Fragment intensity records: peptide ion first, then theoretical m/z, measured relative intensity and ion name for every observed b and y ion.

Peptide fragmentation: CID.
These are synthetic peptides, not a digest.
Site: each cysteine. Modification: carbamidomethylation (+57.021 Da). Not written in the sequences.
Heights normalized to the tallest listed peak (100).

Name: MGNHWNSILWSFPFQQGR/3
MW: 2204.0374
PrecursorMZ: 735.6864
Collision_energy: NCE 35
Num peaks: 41
232.140 7 y2
244.632 1 y4(2+)
303.112 1 b3
318.167 3 y5(2+)
360.199 16 y3
366.693 100 y6(2+)
370.650 1 b6(2+)
414.166 1 b7(2+)
440.171 47 b4
440.227 47 y7(2+)
483.743 21 y8(2+)
488.258 16 y4
527.250 23 b9(2+)
576.783 60 y9(2+)
620.290 62 b10(2+)
626.250 8 b5
633.325 27 y10(2+)
635.326 66 y5
663.806 94 b11(2+)
732.379 74 y6
733.383 6 y12(2+)
737.340 1 b12(2+)
740.293 2 b6
785.867 10 b13(2+)
790.404 3 y13(2+)
827.325 7 b7
859.401 10 b14(2+)
879.447 78 y7
923.430 26 b15(2+)
940.409 24 b8
951.974 2 y15(2+)
966.479 69 y8
987.459 20 b16(2+)
1015.970 3 b17(2+)
1037.506 1 y17(2+)
1053.493 41 b9
1152.558 29 y9
1239.573 12 b10
1265.643 6 y10
1326.605 11 b11
1473.673 9 b12

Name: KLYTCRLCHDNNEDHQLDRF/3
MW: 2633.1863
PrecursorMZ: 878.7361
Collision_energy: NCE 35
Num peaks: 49
253.652 1 b4(2+)
322.187 21 y2
405.250 3 b3
408.212 5 y6(2+)
437.214 5 y3
465.725 1 y7(2+)
468.260 1 b7(2+)
506.297 1 b4
550.298 11 y4
587.268 1 y9(2+)
616.805 7 b9(2+)
644.289 17 y10(2+)
666.328 3 b5
674.318 43 b10(2+)
678.357 14 y5
701.803 9 y11(2+)
731.340 8 b11(2+)
770.332 11 y12(2+)
788.361 13 b12(2+)
815.416 100 y6
822.429 6 b6
850.348 8 y13(2+)
852.883 22 b13(2+)
906.890 2 y14(2+)
910.396 96 b14(2+)
930.443 16 y7
935.513 6 b7
978.926 14 b15(2+)
984.940 3 y15(2+)
1042.955 10 b16(2+)
1059.485 7 y8
1064.955 12 y16(2+)
1095.544 5 b8
1099.497 10 b17(2+)
1115.479 23 y17(2+)
1157.010 53 b18(2+)
1173.528 6 y9
1197.011 66 y18(2+)
1232.603 6 b9
1253.553 31 y19(2+)
1287.571 26 y10
1347.630 18 b10
1402.598 5 y11
1461.673 2 b11
1539.657 1 y12
1699.688 1 y13
1704.758 1 b13
1812.772 1 y14
1819.785 1 b14

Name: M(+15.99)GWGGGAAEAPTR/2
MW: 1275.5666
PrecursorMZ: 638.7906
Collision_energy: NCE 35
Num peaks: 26
205.064 1 b2
276.167 4 y2
358.190 2 y7(2+)
373.219 39 y3
391.143 39 b3
415.212 1 y9(2+)
444.257 44 y4
448.165 16 b4
505.186 9 b5
536.762 26 y11(2+)
562.208 7 b6
565.273 13 y12(2+)
573.299 30 y5
633.245 4 b7
644.336 11 y6
704.282 8 b8
715.373 13 y7
772.395 14 y8
829.416 33 y9
833.325 20 b9
886.438 100 y10
904.362 27 b10
1001.415 4 b11
1072.517 7 y11
1102.462 5 b12
1129.538 8 y12

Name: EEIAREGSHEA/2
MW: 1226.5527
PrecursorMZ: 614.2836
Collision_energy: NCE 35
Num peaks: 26
219.098 1 y2
259.092 4 b2
356.156 5 y3
372.177 1 b3
393.180 1 y7(2+)
393.193 1 b7(2+)
428.699 2 y8(2+)
436.709 1 b8(2+)
443.188 2 y4
443.214 2 b4
485.241 21 y9(2+)
500.210 5 y5
505.239 34 b9(2+)
549.762 6 y10(2+)
569.760 100 b10(2+)
599.315 4 b5
629.253 3 y6
728.357 6 b6
785.354 8 y7
785.379 8 b7
856.391 9 y8
872.411 8 b8
969.475 5 y9
1009.470 10 b9
1098.517 1 y10
1138.512 1 b10

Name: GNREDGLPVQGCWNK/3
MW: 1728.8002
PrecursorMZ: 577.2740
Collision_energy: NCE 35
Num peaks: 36
172.072 1 b2
224.121 1 y3(2+)
229.111 1 b4(2+)
261.156 2 y2
304.136 5 y4(2+)
315.136 1 b6(2+)
328.173 2 b3
332.647 1 y5(2+)
371.678 9 b7(2+)
396.677 8 y6(2+)
420.204 11 b8(2+)
446.211 2 y7(2+)
447.235 3 y3
457.215 1 b4
469.738 23 b9(2+)
494.737 100 y8(2+)
533.767 22 b10(2+)
551.279 2 y9(2+)
562.278 11 b11(2+)
572.242 4 b5
607.266 4 y4
629.264 2 b6
637.303 1 y11(2+)
642.294 9 b12(2+)
664.287 27 y5
701.825 1 y12(2+)
735.333 6 b13(2+)
742.348 74 b7
779.875 1 y13(2+)
792.346 42 y6
792.355 42 b14(2+)
839.401 1 b8
891.414 5 y7
938.469 6 b9
988.467 15 y8
1066.528 1 b10

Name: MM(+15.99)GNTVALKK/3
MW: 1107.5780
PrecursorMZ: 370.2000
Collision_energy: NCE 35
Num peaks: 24
138.108 1 y2(2+)
147.113 2 y1
194.650 1 y3(2+)
230.168 10 y4(2+)
275.208 8 y2
279.083 7 b2
279.702 7 y5(2+)
330.226 1 y6(2+)
336.105 1 b3
387.248 1 y7(2+)
388.292 10 y3
415.758 31 y8(2+)
450.148 3 b4
459.329 100 y4
481.744 2 b9(2+)
489.276 30 y9(2+)
551.195 43 b5
558.397 3 y5
650.264 2 b6
659.445 1 y6
721.301 1 b7
773.488 1 y7
830.509 1 y8
834.385 1 b8

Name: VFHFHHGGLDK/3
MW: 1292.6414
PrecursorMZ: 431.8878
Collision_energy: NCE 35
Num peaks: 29
131.574 1 y2(2+)
147.113 7 y1
188.116 1 y3(2+)
192.605 1 b3(2+)
245.137 1 y5(2+)
247.144 12 b2
262.140 3 y2
266.139 1 b4(2+)
313.666 38 y6(2+)
334.669 3 b5(2+)
375.224 1 y3
382.196 10 y7(2+)
384.203 17 b3
403.198 16 b6(2+)
431.709 1 b7(2+)
455.730 30 y8(2+)
460.220 5 b8(2+)
489.267 21 y5
516.762 5 b9(2+)
524.260 100 y9(2+)
531.271 3 b4
574.275 58 b10(2+)
597.794 39 y10(2+)
626.326 9 y6
668.330 14 b5
763.385 10 y7
805.389 1 b6
910.453 2 y8
919.432 1 b8

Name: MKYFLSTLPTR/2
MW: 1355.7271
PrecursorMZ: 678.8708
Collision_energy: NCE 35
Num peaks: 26
260.143 17 b2
276.167 1 y2
294.179 1 y5(2+)
342.183 1 b5(2+)
373.219 33 y3
394.237 1 y7(2+)
423.206 26 b3
436.223 1 b7(2+)
486.303 21 y4
541.291 2 b9(2+)
549.303 5 y9(2+)
570.274 20 b4
587.351 31 y5
591.815 2 b10(2+)
613.351 26 y10(2+)
674.383 23 y6
683.359 5 b5
770.391 14 b6
787.467 53 y7
871.438 15 b7
934.536 61 y8
984.522 25 b8
1081.575 2 b9
1097.599 100 y9
1182.623 7 b10
1225.694 2 y10

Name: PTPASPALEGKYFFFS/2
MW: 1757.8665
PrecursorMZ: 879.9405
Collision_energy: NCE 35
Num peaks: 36
253.118 1 y2
296.160 1 b3
367.198 4 b4
400.187 2 y3
454.230 8 b5
512.742 1 y8(2+)
525.285 1 b11(2+)
547.255 2 y4
551.282 1 b6
569.284 1 y9(2+)
622.320 3 b7
653.329 3 y11(2+)
680.351 2 b13(2+)
696.845 6 y12(2+)
710.318 2 y5
732.364 1 y13(2+)
735.404 10 b8
780.890 100 y14(2+)
831.414 3 y15(2+)
838.413 2 y6
864.446 14 b9
895.435 11 y7
921.468 3 b10
1024.477 8 y8
1049.563 4 b11
1137.562 5 y9
1208.599 2 y10
1212.626 4 b12
1305.651 33 y11
1359.694 7 b13
1392.683 9 y12
1463.721 1 y13
1506.763 3 b14
1560.773 8 y14
1653.831 1 b15
1661.821 1 y15